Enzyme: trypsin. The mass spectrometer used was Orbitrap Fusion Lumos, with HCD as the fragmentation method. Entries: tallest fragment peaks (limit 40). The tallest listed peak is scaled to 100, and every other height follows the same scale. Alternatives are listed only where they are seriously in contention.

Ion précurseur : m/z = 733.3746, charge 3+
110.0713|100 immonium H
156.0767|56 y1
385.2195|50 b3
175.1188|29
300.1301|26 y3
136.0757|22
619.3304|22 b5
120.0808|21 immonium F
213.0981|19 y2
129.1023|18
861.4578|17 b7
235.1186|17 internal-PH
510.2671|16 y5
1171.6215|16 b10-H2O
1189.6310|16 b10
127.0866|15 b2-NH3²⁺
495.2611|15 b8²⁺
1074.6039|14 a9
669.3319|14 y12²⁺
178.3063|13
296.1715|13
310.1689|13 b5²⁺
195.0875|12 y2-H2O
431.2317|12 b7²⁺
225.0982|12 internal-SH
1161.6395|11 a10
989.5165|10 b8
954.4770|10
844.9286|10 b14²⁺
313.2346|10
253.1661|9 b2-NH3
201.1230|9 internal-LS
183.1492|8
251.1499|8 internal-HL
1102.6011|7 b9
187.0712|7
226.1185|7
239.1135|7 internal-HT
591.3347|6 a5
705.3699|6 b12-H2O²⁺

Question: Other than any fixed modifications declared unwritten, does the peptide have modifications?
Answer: None to report.

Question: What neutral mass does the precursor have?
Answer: That works out to 2197.102 Da: (m/z − 1.00728) × 3.

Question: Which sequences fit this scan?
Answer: IRDPHLEQLSHTFNPLSGH [0.99]

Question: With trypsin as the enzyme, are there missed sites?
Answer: 1 (after R2).

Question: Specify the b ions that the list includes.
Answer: b3, b5, b7, b8, b9, b10 and b14.